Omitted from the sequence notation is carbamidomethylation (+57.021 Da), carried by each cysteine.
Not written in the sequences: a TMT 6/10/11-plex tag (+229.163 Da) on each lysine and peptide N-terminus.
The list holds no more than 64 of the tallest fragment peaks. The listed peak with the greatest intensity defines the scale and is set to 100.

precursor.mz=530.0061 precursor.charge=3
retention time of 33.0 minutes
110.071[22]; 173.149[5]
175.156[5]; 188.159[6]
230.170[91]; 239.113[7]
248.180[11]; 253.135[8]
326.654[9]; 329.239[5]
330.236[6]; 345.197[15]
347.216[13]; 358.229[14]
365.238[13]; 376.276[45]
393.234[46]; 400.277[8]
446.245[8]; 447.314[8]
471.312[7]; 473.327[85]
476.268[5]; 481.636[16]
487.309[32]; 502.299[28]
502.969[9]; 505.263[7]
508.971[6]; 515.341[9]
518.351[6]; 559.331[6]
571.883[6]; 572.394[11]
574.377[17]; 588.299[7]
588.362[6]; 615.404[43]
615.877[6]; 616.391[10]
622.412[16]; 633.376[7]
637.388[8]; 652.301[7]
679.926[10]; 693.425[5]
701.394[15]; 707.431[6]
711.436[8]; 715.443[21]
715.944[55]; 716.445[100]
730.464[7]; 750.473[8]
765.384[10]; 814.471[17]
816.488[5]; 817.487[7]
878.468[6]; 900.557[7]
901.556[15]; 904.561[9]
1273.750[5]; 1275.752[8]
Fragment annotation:
230.170 cleaved tag
345.197 b1
376.276 y1
446.245 b2
447.314 y2
487.309 b5²⁺
515.341 y6²⁺
518.351 y3
559.331 b3
571.883 y7²⁺
615.404 y4
622.412 y8²⁺
Top hit: DTLGKPAAK (confidence 99%)
Modified residues: only the fixed ones
Chemical formula: C63[13C]12H129N14[15N]3O19
Calculated mass: 1586.9964 Da
Precursor error: +0.0 ppm
Explained intensity: 28%
Backbone bonds with an ion: 7 of 8
Measured neutral mass: 1586.996 Da
Probable second peptide in the scan: QM[+15.9949]M[+15.9949]LIHTPK, charge 3, m/z 530.30; its peaks: y2 473.327, b2 505.263, y3 574.377, b3 652.301, y4 711.436, b4 765.384, b5 878.468

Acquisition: Organisms in this study: Homo sapiens and Mus musculus. Recorded for this sample: method: TMT isobaric labelling, high pH reversed-phase fractionation, nanoLC-MS/MS DDA; fraction: fraction 3. Enzymatic digestion was performed using trypsin. Fragmentation method: HCD.